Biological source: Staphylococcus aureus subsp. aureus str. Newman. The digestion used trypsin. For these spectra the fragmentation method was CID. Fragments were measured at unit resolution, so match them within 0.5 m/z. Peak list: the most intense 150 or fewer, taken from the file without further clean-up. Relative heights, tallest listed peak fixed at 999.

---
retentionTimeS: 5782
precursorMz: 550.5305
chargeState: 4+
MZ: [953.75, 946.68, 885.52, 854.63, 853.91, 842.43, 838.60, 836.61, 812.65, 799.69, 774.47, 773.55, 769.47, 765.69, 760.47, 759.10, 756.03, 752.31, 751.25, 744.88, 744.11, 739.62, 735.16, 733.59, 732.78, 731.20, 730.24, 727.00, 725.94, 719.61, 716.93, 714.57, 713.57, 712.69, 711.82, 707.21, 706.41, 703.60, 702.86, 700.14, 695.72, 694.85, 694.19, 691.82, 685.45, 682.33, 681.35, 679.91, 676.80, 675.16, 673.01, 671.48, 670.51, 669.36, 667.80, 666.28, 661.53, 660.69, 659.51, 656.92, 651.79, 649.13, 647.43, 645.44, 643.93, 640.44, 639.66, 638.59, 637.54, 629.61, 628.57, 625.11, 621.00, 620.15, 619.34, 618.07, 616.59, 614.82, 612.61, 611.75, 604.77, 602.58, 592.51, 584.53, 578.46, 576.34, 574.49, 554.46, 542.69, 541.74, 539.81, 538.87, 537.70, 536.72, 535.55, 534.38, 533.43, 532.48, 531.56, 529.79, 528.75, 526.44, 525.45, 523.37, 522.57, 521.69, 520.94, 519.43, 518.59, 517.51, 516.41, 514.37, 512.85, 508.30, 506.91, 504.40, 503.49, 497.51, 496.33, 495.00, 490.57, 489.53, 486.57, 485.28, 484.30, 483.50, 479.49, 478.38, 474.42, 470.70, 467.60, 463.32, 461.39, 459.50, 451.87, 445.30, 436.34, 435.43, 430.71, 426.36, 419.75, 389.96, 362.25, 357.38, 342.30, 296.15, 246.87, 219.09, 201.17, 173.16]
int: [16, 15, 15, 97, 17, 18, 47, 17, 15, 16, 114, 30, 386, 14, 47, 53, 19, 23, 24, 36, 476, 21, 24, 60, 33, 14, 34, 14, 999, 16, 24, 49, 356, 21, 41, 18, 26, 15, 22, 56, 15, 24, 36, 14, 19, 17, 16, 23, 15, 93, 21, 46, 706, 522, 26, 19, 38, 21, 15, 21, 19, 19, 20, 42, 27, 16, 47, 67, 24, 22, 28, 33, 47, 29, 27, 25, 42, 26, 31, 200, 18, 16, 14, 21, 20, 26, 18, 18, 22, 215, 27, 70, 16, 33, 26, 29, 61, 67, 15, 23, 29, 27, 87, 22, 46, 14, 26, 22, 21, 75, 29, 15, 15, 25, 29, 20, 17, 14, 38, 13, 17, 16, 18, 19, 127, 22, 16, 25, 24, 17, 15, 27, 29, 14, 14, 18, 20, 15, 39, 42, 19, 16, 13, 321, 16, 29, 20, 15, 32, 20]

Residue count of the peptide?
20 residues long.

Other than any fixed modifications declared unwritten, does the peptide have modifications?
No.

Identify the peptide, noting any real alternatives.
SFDKAKEDGFDVFPVAEAVK
Assignment confidence: almost certain, 99%

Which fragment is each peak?
357.38 is y7++, 478.38 is b4, 670.51 is b12++, 713.57 is y7, 714.57 is y7 isotope, 744.11 is b13++

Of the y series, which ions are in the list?
y7.